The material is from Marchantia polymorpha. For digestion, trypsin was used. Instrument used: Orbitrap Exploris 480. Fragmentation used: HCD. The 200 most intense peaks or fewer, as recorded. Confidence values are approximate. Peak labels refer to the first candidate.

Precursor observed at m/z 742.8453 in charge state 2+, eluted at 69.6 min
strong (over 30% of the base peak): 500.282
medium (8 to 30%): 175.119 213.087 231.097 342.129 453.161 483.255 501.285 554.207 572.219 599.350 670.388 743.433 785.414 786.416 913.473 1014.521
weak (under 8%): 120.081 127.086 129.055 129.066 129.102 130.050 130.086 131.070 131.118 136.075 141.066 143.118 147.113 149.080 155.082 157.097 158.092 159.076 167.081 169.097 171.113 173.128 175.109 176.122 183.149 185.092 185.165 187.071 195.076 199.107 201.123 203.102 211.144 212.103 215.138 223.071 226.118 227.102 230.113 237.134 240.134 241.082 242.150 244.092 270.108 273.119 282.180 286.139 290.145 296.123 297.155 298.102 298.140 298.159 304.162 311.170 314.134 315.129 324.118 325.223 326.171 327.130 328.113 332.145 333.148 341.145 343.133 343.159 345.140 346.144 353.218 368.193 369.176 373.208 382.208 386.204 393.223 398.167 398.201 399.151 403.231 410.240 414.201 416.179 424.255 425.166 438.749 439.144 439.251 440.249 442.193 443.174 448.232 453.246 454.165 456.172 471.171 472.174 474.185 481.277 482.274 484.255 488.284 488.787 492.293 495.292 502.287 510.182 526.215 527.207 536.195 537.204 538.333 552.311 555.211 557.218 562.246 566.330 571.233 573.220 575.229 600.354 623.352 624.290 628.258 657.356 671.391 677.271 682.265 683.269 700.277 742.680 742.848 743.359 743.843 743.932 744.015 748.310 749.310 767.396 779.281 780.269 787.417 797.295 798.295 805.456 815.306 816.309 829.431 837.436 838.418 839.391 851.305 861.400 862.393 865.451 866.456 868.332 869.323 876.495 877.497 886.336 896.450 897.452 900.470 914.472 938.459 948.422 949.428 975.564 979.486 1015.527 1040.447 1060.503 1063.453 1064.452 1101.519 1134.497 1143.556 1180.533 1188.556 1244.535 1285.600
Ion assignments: 175.119 -> y1; 290.145 -> y2; 403.231 -> y3; 500.282 -> y4; 599.350 -> y5; 670.388 -> y6; 785.414 -> y7; 913.473 -> y8; 1014.521 -> y9; 1143.556 -> y10; 241.082 -> b2; 342.129 -> b3; 471.171 -> b4; 572.219 -> b5; 700.277 -> b6; 815.306 -> b7; 886.336 -> b8; 158.092 -> y1-17; 273.119 -> y2-17; 386.204 -> y3-17; 482.274 -> y4-18; 483.255 -> y4-17; 767.396 -> y7-18; 896.450 -> y8-17; 448.232 -> y8-18^2+; 223.071 -> b2-18; 324.118 -> b3-18; 453.161 -> b4-18; 554.207 -> b5-18; 682.265 -> b6-18; 797.295 -> b7-18; 868.332 -> b8-18; 869.323 -> b8-17; 213.087 -> a2; 314.134 -> a3; 443.174 -> a4; 742.848 -> parent^2+; 143.118 -> int AV-28; 159.076 -> int DA-28; 171.113 -> int AV; 183.149 -> int PL-28; 187.071 -> int DA; 203.102 -> int ET-28; 211.144 -> int PL; 212.103 -> int TQ-18; 230.113 -> int TQ; 231.097 -> int ET; 244.092 -> int QD; 286.139 -> int DAV; 315.129 -> int QDA; 326.171 -> int PLD; 327.130 -> int TQD-18; 332.145 -> int TET; 345.140 -> int TQD; 414.201 -> int QDAV; 416.179 -> int TQDA; 474.185 -> int ETQD; 176.122 -> y1 isotope; 333.148 -> int TET isotope; 343.133 -> b3 isotope; 346.144 -> int TQD isotope; 454.165 -> b4-18 isotope; 472.174 -> b4 isotope; 484.255 -> y4-17 isotope; 501.285 -> y4 isotope; 502.287 -> y4 2nd isotope; 555.211 -> b5-18 isotope; 573.220 -> b5 isotope; 600.354 -> y5 isotope; 671.391 -> y6 isotope; 683.269 -> b6-18 isotope; 786.416 -> y7 isotope; 787.417 -> y7 2nd isotope; 798.295 -> b7-18 isotope; 816.309 -> b7 isotope; 897.452 -> y8-17 isotope; 914.472 -> y8 isotope; 1015.527 -> y9 isotope
Candidates: {"(-17.03)-QETETQDAVPLDR": 0.99}
Theoretical neutral mass: 1483.6791 Da
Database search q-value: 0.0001
From protein: VPS9 domain-containing protein (AXG93_4875s1520, A0A176WQ45)
Observed mass: 1483.676 Da
Stretches of unproven order: Q1-E2